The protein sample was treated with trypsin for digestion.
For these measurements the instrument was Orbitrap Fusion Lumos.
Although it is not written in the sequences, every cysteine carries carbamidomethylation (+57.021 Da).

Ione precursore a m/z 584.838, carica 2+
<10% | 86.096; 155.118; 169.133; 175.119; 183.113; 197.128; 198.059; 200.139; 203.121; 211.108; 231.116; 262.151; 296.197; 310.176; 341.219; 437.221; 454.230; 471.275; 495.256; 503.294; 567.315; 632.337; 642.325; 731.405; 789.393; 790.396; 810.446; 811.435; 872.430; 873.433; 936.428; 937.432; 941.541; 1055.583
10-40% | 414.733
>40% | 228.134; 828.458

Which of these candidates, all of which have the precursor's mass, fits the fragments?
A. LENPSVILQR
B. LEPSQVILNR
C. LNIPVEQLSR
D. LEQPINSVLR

Chosen: C (LNIPVEQLSR). Tally of matched b and y ions: 3 for A, 2 for B, 12 for C and 2 for D.

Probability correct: 0.99
Annotation: 175.12 [y1], 262.15 [y2], 503.29 [y4], 632.34 [y5], 731.41 [y6], 828.46 [y7], 414.73 [y7++], 941.54 [y8], 471.28 [y8++], 1055.58 [y9], 228.13 [b2], 341.22 [b3], 810.45 [y7-H2O], 811.44 [y7-NH3], 211.11 [b2-NH3], 200.14 [a2], 169.13 [int. PV-CO], 197.13 [int. PV], 454.23 [int. PVEQ], 567.32 [int. PVEQL], 86.10 [imm. L/I]
Likely interfering peptide: VMM[Oxidation]FFGQYK (2+), giving 231.12 [b2], 310.18 [y2], 495.26 [y4], 642.33 [y5], 789.39 [y6], 936.43 [y7]